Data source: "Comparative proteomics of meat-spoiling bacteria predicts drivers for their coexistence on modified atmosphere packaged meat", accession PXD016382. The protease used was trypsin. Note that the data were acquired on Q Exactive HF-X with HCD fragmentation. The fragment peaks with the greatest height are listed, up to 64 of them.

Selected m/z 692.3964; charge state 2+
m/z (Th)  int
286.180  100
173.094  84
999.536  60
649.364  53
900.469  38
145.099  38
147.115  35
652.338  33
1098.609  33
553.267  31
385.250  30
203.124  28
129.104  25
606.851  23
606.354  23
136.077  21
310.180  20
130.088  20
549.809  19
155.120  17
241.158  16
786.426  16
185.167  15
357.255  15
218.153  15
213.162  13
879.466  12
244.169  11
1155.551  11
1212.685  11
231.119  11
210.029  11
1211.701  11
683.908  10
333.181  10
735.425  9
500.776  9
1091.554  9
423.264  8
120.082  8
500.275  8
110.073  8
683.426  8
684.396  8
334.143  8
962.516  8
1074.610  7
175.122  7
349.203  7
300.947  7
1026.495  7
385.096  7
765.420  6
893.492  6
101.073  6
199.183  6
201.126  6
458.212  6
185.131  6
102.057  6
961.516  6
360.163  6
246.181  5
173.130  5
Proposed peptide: TALVVNHPELYK
Estimated confidence: confident, 99%
Theoretical neutral mass: 1382.7558 Da
Explained intensity: 68%
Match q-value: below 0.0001
Neutral mass: 1382.778 Da
Order not fixed by the main ion series: T1-A2, P8-E9
Identified fragments:
- b3, 286.180
- b2, 173.094
- y8, 999.536
- y5, 649.364
- y7, 900.469
- a2, 145.099
- y1, 147.115
- y9, 1098.609
- b4, 385.250
- y1-H2O, 129.104
- y10++ isotope, 606.851
- y10++, 606.354
- immonium Y, 136.077
- y2, 310.180
- y1-NH3, 130.088
- y9++, 549.809
- y6, 786.426
- internal-LV-CO, 185.167
- a4, 357.255
- internal-LV, 213.162
- y10, 1211.701
- b7, 735.425
- y8++ isotope, 500.776
- y3, 423.264
- y8++, 500.275
- immonium H, 110.073
- b10, 1074.610
- internal-AL, 185.131
- immonium E, 102.057
- b9, 961.516
Probably co-isolated: VMEM[Oxidation]NIVGYDAK (2+, m/z 693.34): y2 218.153, b2 231.119, y3 333.181, b3 360.163, y5 553.267, y6 652.338, y7 765.420, y8 879.466, y10 1155.551